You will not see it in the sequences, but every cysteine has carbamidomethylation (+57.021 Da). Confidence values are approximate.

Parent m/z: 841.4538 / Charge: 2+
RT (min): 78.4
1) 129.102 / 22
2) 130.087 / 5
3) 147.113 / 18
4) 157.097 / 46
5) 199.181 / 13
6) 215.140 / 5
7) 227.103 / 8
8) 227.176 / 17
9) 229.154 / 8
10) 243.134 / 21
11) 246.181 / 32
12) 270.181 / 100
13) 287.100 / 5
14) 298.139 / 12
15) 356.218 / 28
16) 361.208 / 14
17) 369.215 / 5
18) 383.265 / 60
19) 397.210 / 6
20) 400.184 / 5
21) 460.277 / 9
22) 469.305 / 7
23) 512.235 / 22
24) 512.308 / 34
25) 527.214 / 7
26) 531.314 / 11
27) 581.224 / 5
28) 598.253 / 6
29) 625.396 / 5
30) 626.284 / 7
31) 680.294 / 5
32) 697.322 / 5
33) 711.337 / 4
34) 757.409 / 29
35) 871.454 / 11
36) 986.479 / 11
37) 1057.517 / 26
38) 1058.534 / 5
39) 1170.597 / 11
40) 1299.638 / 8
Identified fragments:
b2: 270.181
b3: 383.265
b1: 157.097
b4: 512.308
y2: 246.181
y7: 757.409
LLE internal: 356.218
y10: 1057.517
a1: 129.102
PEAVD internal: 512.235
LE internal: 243.134
y1: 147.113
LL internal: 227.176
y3: 361.208
LL-CO internal: 199.181
PEA internal: 298.139
y11: 1170.597
y5: 531.314
y9: 986.479
y8: 871.454
y4: 460.277
PE internal: 227.103
y2-NH3: 229.154
y12: 1299.638
LLEI internal: 469.305
PEAV internal: 397.210
y1-NH3: 130.087
b5: 625.396
LE-CO internal: 215.140
Putative IDs:
1. [Carbamyl]-LLLEIADNPEAVDVK, 99%
Modifications: carbamylation on the N-terminus
Formula: C74H124N18O26
Monoisotopic mass: 1680.8934 Da
Precursor mass error: -0.2 ppm
Cleavages seen: 13 of 14
Source protein: Serine/threonine-protein phosphatase 6 regulatory ankyrin repeat subunit B (ANKRD44, Q8N8A2)
Position in protein: 652-666

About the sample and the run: The sample was obtained from Homo sapiens. Conditions of this sample: clinical group: histologically normal; time: adult; material: monocytes; extract: basic reversed-phase peptide fractionation; method: basic reversed-phase fractionation, LTQ Orbitrap Elite; fraction: 10. Protease: trypsin. Fragmentation technique: HCD.